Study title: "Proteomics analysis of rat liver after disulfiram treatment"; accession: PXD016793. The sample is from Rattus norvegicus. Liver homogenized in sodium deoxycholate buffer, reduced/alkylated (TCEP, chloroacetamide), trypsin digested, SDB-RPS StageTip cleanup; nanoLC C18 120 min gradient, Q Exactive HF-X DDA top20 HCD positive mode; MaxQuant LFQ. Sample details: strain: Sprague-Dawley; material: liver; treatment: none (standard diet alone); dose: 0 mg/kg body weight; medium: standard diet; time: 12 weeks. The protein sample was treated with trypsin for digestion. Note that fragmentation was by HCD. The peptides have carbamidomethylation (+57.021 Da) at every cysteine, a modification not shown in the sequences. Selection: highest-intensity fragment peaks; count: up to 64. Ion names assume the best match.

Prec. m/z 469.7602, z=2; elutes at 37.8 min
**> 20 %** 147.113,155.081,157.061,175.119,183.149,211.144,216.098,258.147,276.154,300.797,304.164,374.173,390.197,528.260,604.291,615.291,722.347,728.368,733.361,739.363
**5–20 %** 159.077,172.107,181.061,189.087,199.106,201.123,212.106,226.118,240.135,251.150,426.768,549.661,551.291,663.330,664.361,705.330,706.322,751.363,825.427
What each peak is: 147.113 (y1 +K) | 528.260 (y4 +PM(+15.99)H) | 615.291 (y5 +S) | 728.368 (y6 +L) | 825.427 (y7 +P) | 211.144 (b2 +IP) | 551.291 (y5-64) | 183.149 (a2)
Rank 1: IPLSPM(+15.99)HK (99%)
Modified residues: oxidation on M6
Calculated monoisotopic mass: 937.5055 Da
Bond coverage: 5 of 7
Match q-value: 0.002
Measured neutral mass: 937.506 Da